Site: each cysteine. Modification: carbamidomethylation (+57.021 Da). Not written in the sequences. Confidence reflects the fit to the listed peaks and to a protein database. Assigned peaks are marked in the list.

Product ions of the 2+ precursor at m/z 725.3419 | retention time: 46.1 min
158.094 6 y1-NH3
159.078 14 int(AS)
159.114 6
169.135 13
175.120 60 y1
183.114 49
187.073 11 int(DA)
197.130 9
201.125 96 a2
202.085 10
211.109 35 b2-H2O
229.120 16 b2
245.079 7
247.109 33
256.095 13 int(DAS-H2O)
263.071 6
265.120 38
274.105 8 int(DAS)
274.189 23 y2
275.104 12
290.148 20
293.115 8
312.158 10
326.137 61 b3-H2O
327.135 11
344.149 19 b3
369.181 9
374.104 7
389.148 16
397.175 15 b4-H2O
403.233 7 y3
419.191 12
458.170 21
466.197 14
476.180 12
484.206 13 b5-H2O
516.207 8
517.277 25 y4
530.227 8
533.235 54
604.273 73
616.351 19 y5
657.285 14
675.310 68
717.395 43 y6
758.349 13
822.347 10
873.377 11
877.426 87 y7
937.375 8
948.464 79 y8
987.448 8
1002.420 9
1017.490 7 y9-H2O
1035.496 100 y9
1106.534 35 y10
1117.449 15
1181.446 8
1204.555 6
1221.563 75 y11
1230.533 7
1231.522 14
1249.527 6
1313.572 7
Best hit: EVDASACTVNEVR [99%]
PTMs: only the fixed ones
Chemical formula: C57H96N18O24S
Calculated mass: 1448.6566 Da
Backbone bonds with an ion: 11 of 12
Stretches of unproven order: E1-V2

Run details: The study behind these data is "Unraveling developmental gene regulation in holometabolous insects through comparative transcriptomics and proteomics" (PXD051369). organism=Bombyx mori. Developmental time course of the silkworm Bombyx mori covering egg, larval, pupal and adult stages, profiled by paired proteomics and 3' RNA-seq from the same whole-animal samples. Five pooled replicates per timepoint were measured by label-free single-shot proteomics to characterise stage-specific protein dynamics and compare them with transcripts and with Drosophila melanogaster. The sample: material: whole animal; time: egg, freshly laid (white); stage: egg. Enzyme: trypsin. Spectra were acquired by HCD fragmentation; the instrument was Orbitrap Exploris 480.